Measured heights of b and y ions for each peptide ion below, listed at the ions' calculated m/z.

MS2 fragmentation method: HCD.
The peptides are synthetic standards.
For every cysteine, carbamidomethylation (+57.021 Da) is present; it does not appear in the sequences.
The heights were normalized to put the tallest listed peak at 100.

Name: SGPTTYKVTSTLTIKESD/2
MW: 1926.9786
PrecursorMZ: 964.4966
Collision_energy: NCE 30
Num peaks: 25
134.045 7 y1
242.114 5 b3
343.161 9 b4
444.209 10 b5
478.214 100 y4
591.298 20 y5
607.272 12 b6
669.351 12 b13++
692.346 16 y6
735.367 10 b7
805.430 5 y7
834.436 30 b8
854.462 48 b16++
892.470 9 y16++
897.978 22 b17++
935.483 18 b9
993.510 10 y9
1022.515 6 b10
1094.558 15 y10
1123.563 11 b11
1193.626 15 y11
1236.647 18 b12
1321.721 11 y12
1337.695 16 b13
1450.779 16 b14

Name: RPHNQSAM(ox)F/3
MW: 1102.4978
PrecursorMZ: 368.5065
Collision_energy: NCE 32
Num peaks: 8
166.086 39 y1
253.135 19 b4++
254.161 100 b2
317.164 56 b5++
360.680 76 b6++
391.220 30 b3
396.199 15 b7++
505.263 28 b4

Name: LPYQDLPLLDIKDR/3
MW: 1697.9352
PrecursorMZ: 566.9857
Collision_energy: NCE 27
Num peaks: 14
175.119 49 y1
211.144 49 b2
266.166 22 y4++
485.290 58 y8++
531.325 50 y4
599.346 68 y10++
646.352 96 y5
663.375 69 y11++
730.377 59 b6
744.906 100 y12++
759.436 43 y6
793.433 67 y13++
940.514 39 b8
969.573 47 y8

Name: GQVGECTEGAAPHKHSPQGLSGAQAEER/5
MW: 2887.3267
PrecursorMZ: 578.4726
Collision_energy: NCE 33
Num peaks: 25
175.119 18 y1
186.087 99 b2
252.624 6 y4++
285.156 15 b3
304.162 36 y2
316.654 5 y5++
342.177 3 b4
424.199 2 y8++
433.204 49 y3
471.220 5 b5
504.241 100 y4
573.281 11 y11++
577.956 4 y16+++
621.807 6 y12++
632.300 24 y5
676.672 4 y20+++
703.337 5 y6
719.686 3 y21+++
729.340 3 b22+++
753.368 10 y22+++
760.358 13 y7
806.712 8 y23+++
847.390 20 y8
872.397 5 b17++
914.956 8 y17++

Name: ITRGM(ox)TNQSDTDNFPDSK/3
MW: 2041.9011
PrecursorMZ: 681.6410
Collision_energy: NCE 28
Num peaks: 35
147.113 5 y1
215.139 5 b2
234.145 32 y2
338.676 1 b6++
349.172 8 y3
354.172 1 y6++
371.240 6 b3
395.697 25 b7++
446.225 100 y4
459.727 53 b8++
462.209 7 y8++
503.243 20 b9++
519.722 1 y9++
560.756 16 b10++
563.238 5 y10++
575.297 18 b5
593.293 20 y5
611.280 5 b11++
627.268 4 y11++
668.794 6 b12++
707.336 25 y6
725.815 12 b13++
790.388 40 b7
799.349 21 b14++
822.363 36 y7
905.389 1 b16++
914.892 4 y16++
918.446 16 b8
923.411 44 y8
965.416 5 y17++
1005.478 5 b9
1038.438 52 y9
1120.505 6 b10
1125.469 56 y10
1253.528 5 y11

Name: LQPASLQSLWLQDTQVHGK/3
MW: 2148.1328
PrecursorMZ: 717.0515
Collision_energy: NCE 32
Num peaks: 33
147.113 5 y1
204.134 17 y2
242.150 100 b2
335.188 2 y6++
339.203 1 b3
341.193 48 y3
392.701 2 y7++
440.262 14 y4
456.730 3 y8++
497.272 32 b5
513.272 6 y9++
568.320 8 y5
606.312 4 y10++
610.356 2 b6
662.854 1 y11++
669.368 30 y6
706.370 3 y12++
738.414 1 b7
770.399 5 y13++
784.395 30 y7
825.446 2 b8
826.941 2 y14++
870.457 8 y15++
905.976 3 y16++
912.453 42 y8
954.502 51 y17++
1025.537 46 y9
1124.610 3 b10
1211.617 45 y10
1324.701 11 y11
1411.733 22 y12
1539.791 7 y13
1652.875 1 y14

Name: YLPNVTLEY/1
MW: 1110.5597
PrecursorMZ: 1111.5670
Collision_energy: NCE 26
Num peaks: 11
277.155 3 b2
374.207 1 b3
424.208 1 y3
488.250 5 b4
587.319 33 b5
624.324 3 y5
688.366 30 b6
801.451 24 b7
835.420 100 y7
930.493 20 b8
948.504 2 y8

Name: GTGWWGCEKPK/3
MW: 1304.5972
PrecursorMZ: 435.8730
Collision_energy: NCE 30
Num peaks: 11
147.113 38 y1
159.076 43 b2
244.166 45 y2
359.681 31 y6++
372.261 16 y3
452.721 74 y7++
501.303 25 y4
545.761 15 y8++
574.271 27 y9++
718.355 100 y6
904.435 62 y7

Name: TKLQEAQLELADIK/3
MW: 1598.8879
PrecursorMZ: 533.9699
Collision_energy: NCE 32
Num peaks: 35
147.113 29 y1
223.634 1 y4++
230.150 28 b2
236.150 1 b4++
260.197 100 y2
280.176 5 y5++
300.671 10 b5++
336.190 18 b6++
343.234 9 b3
344.697 14 y6++
375.224 32 y3
400.219 12 b7++
401.239 5 y7++
446.261 61 y4
456.761 10 b8++
465.269 1 y8++
471.293 15 b4
521.282 2 b9++
559.345 98 y5
565.309 3 y10++
600.335 26 b5
629.338 1 y11++
671.372 36 b6
688.388 99 y6
727.398 1 b13++
749.927 1 y13++
799.431 41 b7
801.472 61 y7
912.515 21 b8
929.530 7 y8
1000.567 3 y9
1041.557 6 b9
1129.610 2 y10
1154.642 1 b10
1340.706 1 b12

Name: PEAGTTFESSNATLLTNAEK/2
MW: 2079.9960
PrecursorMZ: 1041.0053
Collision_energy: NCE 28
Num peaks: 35
147.113 15 y1
227.103 57 b2
276.155 21 y2
298.140 62 b3
347.193 28 y3
355.161 26 b4
456.209 35 b5
461.235 47 y4
557.257 25 b6
562.283 100 y5
675.367 66 y6
704.325 24 b7
788.451 36 y7
833.368 42 b8
889.499 39 y8
892.439 2 y17++
920.400 18 b9
927.958 19 y18++
960.536 27 y9
992.479 3 y19++
1007.432 6 b10
1074.579 27 y10
1121.475 9 b11
1161.611 39 y11
1192.512 11 b12
1248.643 89 y12
1293.559 9 b13
1377.686 60 y13
1406.643 10 b14
1519.728 10 b15
1524.754 39 y14
1620.775 2 b16
1625.802 21 y15
1783.871 6 y17
1854.908 5 y18